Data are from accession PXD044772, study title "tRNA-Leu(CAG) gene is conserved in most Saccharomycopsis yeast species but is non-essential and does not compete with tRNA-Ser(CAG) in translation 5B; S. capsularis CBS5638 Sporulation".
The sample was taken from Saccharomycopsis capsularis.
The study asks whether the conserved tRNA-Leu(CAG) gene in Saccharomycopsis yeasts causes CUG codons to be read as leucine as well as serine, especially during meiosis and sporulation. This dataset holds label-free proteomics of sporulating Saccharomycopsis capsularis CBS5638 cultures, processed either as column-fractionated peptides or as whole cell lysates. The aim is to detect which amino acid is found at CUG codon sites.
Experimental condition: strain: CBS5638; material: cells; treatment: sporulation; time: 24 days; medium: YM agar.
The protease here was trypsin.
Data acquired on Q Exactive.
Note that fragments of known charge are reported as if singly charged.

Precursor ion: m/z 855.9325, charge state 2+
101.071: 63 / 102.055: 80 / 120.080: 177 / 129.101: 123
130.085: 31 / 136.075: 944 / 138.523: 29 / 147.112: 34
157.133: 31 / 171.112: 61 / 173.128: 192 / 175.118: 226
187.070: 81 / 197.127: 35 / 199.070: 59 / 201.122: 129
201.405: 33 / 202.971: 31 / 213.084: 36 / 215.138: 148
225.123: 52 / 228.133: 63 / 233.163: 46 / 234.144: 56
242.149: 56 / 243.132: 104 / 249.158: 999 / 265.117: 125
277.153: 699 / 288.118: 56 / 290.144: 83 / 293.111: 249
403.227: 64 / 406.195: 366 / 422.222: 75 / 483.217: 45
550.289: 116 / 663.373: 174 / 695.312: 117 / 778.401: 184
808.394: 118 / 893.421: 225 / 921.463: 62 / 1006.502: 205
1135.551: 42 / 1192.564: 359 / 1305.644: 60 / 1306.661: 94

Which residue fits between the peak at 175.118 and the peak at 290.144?
Gap 115.026: aspartate (D), residue mass 115.027.

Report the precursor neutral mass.
(m/z − 1.00728) × 2 = 1709.850 Da.

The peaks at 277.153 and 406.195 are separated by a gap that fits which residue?
The separation is 129.042, consistent with glutamate (E) at residue mass 129.043.

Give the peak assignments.
102.055 imm. E | 120.080 imm. F | 136.075 imm. Y | 171.112 LG internal | 175.118 y1 | 187.070 GE internal | 215.138 EL-CO internal | 225.123 EL-H2O internal | 243.132 EL internal | 249.158 a2 | 265.117 YE-CO internal | 277.153 b2 | 290.144 y2 | 293.111 YE internal | 403.227 y3 | 406.195 b3 | 550.289 y4 | 663.373 y5 | 778.401 y6 | 893.421 y7 | 1006.502 y8 | 1135.551 y9 | 1192.564 y10 | 1305.644 y11

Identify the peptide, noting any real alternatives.
#1 IYELGELDDLFIDR: 0.99